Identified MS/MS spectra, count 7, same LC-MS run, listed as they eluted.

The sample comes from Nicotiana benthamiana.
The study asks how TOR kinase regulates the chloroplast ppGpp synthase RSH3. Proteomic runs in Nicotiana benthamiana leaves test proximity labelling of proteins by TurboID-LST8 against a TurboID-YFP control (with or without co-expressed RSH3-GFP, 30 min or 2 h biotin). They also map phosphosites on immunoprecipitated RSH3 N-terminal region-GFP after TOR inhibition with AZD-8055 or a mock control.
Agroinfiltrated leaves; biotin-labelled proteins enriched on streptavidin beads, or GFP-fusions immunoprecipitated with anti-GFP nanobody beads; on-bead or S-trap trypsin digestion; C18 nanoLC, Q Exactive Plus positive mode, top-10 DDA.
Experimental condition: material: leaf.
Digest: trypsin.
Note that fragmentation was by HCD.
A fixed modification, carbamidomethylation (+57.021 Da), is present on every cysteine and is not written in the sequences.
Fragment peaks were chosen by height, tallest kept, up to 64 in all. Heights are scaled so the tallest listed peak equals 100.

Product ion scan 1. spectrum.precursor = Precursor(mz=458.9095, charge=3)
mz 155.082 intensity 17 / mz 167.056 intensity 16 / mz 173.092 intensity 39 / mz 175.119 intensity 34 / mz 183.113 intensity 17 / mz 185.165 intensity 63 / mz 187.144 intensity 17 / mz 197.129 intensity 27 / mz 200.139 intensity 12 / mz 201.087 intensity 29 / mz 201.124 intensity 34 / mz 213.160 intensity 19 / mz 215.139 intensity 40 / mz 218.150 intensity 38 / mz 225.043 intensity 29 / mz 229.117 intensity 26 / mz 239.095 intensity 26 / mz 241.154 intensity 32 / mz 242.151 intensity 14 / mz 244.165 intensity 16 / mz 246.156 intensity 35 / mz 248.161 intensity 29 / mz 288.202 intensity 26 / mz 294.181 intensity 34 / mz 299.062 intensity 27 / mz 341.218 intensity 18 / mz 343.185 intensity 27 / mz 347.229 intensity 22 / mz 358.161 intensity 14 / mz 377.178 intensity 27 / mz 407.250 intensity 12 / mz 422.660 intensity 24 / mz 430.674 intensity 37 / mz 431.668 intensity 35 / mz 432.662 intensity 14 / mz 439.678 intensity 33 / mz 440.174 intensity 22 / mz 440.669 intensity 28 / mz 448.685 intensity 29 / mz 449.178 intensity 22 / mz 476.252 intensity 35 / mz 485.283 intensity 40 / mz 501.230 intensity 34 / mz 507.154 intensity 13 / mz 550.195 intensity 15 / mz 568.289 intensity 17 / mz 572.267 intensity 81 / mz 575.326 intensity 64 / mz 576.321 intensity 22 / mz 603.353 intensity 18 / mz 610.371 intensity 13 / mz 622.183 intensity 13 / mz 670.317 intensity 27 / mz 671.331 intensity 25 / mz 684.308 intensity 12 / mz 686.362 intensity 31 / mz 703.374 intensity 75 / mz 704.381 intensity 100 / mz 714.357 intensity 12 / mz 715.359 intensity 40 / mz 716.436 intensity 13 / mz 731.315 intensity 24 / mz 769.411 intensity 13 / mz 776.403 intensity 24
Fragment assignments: b_2-NH3 at 183.11; b_2 at 200.14; y_2 at 248.16; y_3 at 347.23; b_5 at 501.23; b_6 at 572.27; b_7 at 671.33; y_6 at 704.38
Possible identities:
- KAGDEAVEVEVTK 95%
PTMs: none; Mass error: +2.1 ppm

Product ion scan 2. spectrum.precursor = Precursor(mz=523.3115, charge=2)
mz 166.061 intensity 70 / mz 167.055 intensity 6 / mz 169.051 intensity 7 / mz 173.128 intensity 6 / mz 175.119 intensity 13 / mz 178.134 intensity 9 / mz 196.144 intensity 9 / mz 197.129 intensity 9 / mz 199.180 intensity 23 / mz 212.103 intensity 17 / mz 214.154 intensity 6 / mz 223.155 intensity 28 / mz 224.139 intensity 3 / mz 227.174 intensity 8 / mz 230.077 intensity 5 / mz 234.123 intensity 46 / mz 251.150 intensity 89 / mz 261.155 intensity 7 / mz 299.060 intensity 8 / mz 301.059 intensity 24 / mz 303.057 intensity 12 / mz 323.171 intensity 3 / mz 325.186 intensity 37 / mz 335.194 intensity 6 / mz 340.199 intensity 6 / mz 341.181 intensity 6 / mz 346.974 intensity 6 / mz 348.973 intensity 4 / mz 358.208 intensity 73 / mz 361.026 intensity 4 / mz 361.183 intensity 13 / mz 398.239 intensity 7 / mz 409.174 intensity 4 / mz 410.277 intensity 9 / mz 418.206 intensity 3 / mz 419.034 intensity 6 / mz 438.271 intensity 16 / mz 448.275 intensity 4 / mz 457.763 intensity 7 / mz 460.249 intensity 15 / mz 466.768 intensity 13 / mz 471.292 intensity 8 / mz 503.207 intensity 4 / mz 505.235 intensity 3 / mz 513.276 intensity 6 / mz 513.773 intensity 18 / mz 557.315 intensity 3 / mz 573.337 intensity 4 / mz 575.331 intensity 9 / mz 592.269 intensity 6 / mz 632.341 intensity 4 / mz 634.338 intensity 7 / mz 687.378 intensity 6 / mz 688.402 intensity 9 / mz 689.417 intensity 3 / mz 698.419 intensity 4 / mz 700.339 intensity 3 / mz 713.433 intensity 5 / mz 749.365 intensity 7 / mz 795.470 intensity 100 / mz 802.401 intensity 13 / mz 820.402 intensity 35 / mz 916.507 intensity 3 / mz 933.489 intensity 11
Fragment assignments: a_2 at 223.16; b_2 at 251.15; y_2 at 261.16; int(PNL) at 325.19; y_3-H2O at 340.20; y_3-NH3 at 341.18; y_3 at 358.21; y_7++ at 398.24; int(PNLL) at 438.27; y_8++ at 466.77; y_4 at 471.29; b_5-H2O at 557.32; b_5 at 575.33; y_6 at 698.42; y_7 at 795.47
Possible identities:
- IHPNLLPNK 99%
PTMs: none; Mass error: +0.4 ppm; Source protein: Histone H2A (LOC104229669, A0A1U7WPZ6)

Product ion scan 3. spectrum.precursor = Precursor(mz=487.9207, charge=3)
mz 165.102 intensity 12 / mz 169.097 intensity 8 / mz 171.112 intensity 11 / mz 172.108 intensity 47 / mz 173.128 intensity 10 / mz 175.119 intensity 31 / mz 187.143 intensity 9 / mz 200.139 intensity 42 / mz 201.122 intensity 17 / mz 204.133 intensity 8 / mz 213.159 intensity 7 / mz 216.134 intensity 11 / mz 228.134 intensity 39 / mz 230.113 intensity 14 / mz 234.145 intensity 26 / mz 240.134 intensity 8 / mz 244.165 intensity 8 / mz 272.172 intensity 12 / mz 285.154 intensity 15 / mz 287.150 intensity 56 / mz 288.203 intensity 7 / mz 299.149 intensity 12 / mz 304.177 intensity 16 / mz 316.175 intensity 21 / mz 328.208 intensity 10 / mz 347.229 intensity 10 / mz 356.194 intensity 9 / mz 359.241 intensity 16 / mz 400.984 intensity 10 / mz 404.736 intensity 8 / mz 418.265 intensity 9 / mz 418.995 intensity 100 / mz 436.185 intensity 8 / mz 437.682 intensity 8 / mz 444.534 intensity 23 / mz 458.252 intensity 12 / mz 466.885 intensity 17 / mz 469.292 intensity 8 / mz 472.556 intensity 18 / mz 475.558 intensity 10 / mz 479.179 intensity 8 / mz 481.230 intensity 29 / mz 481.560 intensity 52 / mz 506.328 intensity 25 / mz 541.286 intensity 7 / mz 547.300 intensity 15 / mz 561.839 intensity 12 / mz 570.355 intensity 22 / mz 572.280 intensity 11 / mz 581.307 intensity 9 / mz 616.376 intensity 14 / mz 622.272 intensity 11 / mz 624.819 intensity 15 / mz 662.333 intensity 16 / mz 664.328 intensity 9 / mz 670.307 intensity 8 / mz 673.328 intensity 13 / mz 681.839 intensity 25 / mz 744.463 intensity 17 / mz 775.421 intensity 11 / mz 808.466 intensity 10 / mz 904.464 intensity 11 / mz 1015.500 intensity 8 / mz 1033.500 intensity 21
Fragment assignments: y_4-NH3++ at 201.12; y_2-H2O at 216.13; y_2 at 234.15; y_3 at 347.23; y_4 at 418.27; y_5 at 547.30; y_10++ at 581.31; y_11++ at 624.82; y_6 at 662.33; b_6-NH3 at 670.31; y_12-NH3++ at 673.33; y_12++ at 681.84; y_7 at 775.42; y_8 at 904.46; y_9-H2O at 1015.50; y_9 at 1033.50
Possible identities:
- VNSKEELDEALSK 99%
PTMs: none; Mass error: +3.0 ppm

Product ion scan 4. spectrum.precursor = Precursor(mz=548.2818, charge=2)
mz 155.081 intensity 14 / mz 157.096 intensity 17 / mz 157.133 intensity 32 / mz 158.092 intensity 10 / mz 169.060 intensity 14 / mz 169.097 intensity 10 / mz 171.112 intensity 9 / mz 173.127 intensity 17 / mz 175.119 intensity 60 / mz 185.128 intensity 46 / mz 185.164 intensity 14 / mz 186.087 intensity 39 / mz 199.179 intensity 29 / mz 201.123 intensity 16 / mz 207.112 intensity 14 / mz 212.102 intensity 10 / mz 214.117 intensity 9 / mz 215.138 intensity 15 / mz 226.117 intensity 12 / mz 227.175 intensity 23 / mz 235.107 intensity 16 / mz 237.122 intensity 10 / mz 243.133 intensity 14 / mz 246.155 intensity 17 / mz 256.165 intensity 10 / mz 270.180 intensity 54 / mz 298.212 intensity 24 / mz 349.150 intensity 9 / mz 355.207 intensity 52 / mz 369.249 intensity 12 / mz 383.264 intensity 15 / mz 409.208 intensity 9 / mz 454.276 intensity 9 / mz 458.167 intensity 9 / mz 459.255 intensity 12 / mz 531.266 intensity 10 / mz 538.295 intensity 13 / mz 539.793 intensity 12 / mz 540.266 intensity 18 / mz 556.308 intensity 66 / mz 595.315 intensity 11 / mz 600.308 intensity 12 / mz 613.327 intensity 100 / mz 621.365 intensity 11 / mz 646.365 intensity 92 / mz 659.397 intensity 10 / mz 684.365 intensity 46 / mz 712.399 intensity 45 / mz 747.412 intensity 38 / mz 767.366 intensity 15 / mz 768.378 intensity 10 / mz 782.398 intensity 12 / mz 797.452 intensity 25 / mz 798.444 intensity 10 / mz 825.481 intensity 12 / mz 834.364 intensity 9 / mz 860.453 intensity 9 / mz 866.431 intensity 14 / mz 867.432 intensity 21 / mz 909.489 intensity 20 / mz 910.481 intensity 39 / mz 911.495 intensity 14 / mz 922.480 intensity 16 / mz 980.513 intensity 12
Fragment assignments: a_2 at 158.09; b_2-NH3 at 169.06; y_1 at 175.12; b_2 at 186.09; b_3 at 349.15; y_5 at 646.37; y_6 at 747.41; y_7 at 910.48
Possible identities:
- ANYTPNFLR 95%
PTMs: none; Mass error: -1.7 ppm

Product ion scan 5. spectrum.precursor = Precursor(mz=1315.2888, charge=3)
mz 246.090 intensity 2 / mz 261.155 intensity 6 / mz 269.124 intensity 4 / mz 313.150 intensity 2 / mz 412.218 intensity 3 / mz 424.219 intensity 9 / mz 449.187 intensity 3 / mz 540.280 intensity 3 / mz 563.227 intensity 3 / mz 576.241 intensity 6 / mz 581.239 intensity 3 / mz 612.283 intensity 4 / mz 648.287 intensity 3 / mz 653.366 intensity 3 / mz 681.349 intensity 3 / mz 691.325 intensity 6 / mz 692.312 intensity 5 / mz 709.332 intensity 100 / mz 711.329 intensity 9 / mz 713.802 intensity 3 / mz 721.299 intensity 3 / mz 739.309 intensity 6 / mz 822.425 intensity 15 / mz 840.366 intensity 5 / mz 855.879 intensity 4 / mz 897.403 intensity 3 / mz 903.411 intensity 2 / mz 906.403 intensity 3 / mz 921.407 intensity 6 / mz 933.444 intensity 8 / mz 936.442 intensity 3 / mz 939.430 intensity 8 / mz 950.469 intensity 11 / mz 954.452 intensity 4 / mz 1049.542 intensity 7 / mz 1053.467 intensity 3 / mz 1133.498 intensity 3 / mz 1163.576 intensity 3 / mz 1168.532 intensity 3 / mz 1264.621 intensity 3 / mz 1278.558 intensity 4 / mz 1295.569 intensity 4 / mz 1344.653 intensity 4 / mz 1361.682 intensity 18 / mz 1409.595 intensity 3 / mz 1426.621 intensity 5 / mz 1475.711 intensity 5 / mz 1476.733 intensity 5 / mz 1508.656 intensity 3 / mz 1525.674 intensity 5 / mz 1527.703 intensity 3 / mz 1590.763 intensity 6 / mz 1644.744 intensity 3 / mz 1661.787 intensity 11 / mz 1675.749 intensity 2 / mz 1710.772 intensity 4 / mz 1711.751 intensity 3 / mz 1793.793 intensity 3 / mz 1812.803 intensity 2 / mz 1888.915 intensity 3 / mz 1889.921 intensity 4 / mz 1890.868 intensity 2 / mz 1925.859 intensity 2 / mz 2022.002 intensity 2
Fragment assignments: b_3 at 246.09; y_2 at 261.16; int(NPT) at 313.15; int(PTNV) at 412.22; y_3 at 424.22; int(PGMY) at 449.19; int(PTNVQ) at 540.28; int(PGMYN) at 563.23; b_6 at 576.24; y_5 at 612.28; y_12++ at 681.35; y_6-NH3 at 692.31; y_6 at 709.33; b_7-H2O at 721.30; b_7 at 739.31; y_7 at 822.43; b_8 at 840.37; b_9-H2O at 921.41; y_8-NH3 at 933.44; y_17-NH3++ at 936.44; b_9 at 939.43; y_8 at 950.47; y_9 at 1049.54; b_10 at 1053.47; y_10 at 1163.58; y_11 at 1264.62; b_12-NH3 at 1278.56; b_12 at 1295.57; y_12-NH3 at 1344.65; y_12 at 1361.68; b_13-NH3 at 1409.60; b_13 at 1426.62; y_13 at 1475.71; b_14-NH3 at 1508.66; b_14 at 1525.67; y_14 at 1590.76; y_15-NH3 at 1644.74; y_15 at 1661.79; b_16 at 1710.77; b_17-H2O at 1793.79; y_17 at 1888.92; y_17 M+1 at 1889.92
Possible identities:
- MGGTTQYTVNNQMVNATLMNIADNPTNVQLPGMYNK 99%
PTMs: none; Mass error: +1.9 ppm

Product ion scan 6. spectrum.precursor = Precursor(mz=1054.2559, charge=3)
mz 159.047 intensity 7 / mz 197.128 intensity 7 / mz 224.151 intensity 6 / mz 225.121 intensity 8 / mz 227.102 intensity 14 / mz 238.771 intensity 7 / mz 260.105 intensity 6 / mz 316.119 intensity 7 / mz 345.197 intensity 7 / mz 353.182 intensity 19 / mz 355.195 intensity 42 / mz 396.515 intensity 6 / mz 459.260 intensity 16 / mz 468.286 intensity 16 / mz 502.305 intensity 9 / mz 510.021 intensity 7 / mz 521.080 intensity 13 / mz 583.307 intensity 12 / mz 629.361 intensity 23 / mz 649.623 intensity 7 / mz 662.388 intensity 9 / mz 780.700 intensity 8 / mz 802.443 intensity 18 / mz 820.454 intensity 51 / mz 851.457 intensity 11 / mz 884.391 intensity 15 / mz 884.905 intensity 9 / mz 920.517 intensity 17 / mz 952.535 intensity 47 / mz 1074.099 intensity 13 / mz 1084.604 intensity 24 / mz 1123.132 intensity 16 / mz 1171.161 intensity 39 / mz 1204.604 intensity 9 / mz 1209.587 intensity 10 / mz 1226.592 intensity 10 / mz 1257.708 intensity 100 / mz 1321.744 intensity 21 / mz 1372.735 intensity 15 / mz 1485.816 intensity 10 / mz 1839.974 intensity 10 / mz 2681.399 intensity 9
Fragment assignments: a_2 at 197.13; b_2 at 225.12; int(PE) at 227.10; b_3 at 353.18; int(PEK) at 355.20; b_8++ at 459.26; int(PPPPL) at 502.31; int(PEKLD) at 583.31; y_11++ at 629.36; int(PEKLPP) at 662.39; b_7-H2O at 802.44; b_7 at 820.45; y_7 at 851.46; y_16++ at 920.52; b_17++ at 952.54; y_19++ at 1074.10; y_21++ at 1171.16; y_11 at 1257.71; b_12 at 1321.74; y_12 at 1372.74; y_13 at 1485.82; y_16 at 1839.97
Possible identities:
- [-17.0265]-QLQPEKLPPPPLPEKLDPPIVTLDDLFK 90%
PTMs: cyclisation to pyroglutamate on the N-terminus; Mass error: -0.4 ppm

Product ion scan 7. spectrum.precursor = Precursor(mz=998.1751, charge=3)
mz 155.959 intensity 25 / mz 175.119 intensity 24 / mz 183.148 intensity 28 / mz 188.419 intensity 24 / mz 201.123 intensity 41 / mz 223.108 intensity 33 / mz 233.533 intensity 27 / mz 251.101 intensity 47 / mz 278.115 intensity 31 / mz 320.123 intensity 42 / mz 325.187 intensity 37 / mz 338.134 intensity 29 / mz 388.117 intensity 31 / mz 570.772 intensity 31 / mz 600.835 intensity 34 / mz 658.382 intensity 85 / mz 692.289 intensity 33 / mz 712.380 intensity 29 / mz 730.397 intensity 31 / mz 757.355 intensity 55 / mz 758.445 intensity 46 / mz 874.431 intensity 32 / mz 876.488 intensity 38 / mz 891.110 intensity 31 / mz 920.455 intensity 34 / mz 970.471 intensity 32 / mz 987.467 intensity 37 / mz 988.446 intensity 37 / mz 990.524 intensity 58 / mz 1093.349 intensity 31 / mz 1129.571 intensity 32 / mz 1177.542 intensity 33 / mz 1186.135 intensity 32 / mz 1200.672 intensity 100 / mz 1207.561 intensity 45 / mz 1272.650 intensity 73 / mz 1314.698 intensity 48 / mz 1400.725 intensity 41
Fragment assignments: y_2-NH3 at 201.12; a_2 at 223.11; b_2 at 251.10; b_3-H2O at 320.12; int(NPL) at 325.19; b_3 at 338.13; y_11++ at 600.84; y_6 at 658.38; y_7-NH3 at 712.38; y_8 at 876.49; b_9 at 987.47; y_9 at 990.52; y_11 at 1200.67; b_11 at 1207.56; y_12 at 1314.70
Possible identities:
- SYSLPPNEVGYPGGIFNPLNFAPTLEAK 90%
PTMs: none; Mass error: +0.5 ppm; Source protein: Chlorophyll a-b binding protein 4, chloroplastic-like (LOC142176518, A0AC58TTK9)